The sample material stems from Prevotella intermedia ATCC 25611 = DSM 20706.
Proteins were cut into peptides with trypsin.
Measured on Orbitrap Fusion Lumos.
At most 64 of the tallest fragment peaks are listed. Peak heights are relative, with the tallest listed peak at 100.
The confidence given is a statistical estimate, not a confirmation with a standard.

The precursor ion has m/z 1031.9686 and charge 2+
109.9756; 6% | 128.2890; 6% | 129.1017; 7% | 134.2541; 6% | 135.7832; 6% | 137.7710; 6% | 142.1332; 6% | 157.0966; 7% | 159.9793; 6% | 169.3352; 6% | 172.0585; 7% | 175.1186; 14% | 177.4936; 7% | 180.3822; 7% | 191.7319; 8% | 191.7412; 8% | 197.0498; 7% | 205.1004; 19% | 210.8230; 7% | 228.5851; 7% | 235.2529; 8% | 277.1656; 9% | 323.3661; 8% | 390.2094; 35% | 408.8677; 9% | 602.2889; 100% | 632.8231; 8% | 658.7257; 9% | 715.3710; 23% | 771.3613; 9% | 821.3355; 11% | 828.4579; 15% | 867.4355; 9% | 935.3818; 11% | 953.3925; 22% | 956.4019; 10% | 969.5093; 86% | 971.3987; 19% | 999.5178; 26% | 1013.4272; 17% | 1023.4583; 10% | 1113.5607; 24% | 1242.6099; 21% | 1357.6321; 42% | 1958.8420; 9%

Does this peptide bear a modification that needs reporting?
Negative.

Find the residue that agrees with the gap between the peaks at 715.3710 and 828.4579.
The residue matching the gap of 113.0869 is leucine or isoleucine (L/I), residue mass 113.0841.

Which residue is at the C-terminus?
Arginine [R].

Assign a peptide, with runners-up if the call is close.
TMTDEKDENGNLLPDSQR - 99%

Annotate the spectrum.
175.1186: y1+, 205.1004: a2+, 390.2094: y3+, 602.2889: y5+, 715.3710: y6+, 821.3355: b7+, 828.4579: y7+, 999.5178: y9+, 1023.4583: parent-NH3++, 1113.5607: y10+, 1242.6099: y11+, 1357.6321: y12+

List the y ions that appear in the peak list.
y1, y3, y5, y6, y7, y9, y10, y11 and y12.

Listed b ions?
b7.

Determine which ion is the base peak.
The m/z 602.2889 peak is y5+, meaning the last 5 residues (PDSQR), charge 1+.

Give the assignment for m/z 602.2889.
The peak at m/z 602.2889 comes from y5+, that is, the last 5 residues (PDSQR), charge 1+.